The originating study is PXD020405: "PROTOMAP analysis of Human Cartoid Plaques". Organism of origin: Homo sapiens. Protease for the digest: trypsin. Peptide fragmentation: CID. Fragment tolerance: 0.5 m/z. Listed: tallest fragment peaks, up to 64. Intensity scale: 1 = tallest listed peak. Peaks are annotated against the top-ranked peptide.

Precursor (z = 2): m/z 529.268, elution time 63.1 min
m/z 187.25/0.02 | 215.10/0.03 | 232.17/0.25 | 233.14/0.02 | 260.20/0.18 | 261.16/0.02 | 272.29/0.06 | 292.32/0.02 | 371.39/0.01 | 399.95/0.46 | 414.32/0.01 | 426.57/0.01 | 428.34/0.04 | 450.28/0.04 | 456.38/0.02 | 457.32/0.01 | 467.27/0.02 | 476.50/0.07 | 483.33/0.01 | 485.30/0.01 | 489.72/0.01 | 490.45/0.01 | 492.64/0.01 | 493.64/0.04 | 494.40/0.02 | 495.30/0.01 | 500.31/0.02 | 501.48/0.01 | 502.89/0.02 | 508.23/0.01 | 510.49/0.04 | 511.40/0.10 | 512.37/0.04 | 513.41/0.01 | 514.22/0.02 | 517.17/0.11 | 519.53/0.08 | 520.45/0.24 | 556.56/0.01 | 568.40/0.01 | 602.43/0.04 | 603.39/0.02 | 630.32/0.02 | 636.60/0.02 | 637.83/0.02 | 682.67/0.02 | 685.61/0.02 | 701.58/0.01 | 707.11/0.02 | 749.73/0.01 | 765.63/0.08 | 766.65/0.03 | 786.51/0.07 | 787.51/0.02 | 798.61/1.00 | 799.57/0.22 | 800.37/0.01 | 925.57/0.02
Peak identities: 272.29: y2 +PR | 798.61: y7 | 399.95: y7^2 | 260.20: b2 +C[Carbamidomethyl]V | 456.38: b4 +PV | 786.51: b7 +C[Propionamide]GV | 232.17: a2 | 520.45: prec-18^2 | 787.51: b7 iso1 | 799.57: y7 iso1
Peptide: C[Carbamidomethyl]VPVC[Propionamide]GVPR
Estimated confidence: strong, 90%
Bonds covered: 3 of 8
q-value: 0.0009
Protein match: Complement C1s subcomponent (C1S, P09871)
Position in protein: 421-429
Protein's organism: Homo sapiens
Neutral mass: 1056.521 Da